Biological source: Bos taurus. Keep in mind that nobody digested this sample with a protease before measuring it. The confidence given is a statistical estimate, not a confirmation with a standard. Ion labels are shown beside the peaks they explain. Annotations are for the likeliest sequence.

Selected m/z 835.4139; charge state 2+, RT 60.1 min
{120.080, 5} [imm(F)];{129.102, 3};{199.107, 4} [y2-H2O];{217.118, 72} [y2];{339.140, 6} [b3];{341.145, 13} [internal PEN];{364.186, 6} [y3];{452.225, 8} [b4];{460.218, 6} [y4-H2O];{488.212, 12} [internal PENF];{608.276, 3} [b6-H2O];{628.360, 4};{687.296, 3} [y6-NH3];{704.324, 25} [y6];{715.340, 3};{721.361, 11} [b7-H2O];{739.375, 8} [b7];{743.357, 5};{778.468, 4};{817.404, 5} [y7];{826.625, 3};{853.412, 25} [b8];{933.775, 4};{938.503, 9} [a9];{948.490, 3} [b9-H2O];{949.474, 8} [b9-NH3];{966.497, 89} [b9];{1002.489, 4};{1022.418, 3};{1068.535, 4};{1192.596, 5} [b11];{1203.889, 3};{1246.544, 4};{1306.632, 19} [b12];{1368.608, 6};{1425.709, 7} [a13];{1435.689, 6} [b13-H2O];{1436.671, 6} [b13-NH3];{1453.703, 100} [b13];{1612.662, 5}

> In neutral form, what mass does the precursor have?
Result 1668.813 Da; calc: (m/z − 1.00728) × 2.

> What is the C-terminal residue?
Residue: threonine (T).

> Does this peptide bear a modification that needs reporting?
No modification to report.

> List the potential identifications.
- SNHISSINLPENFPT - 99%

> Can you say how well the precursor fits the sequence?
The error is +1.5 ppm relative to the theoretical m/z of 835.4127.

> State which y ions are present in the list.
y2, y3, y6 and y7.

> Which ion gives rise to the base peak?
m/z 1453.703 is assigned as b13, that is, the first 13 residues (SNHISSINLPENF), charge 1+.

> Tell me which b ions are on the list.
b3, b4, b7, b8, b9, b11, b12 and b13.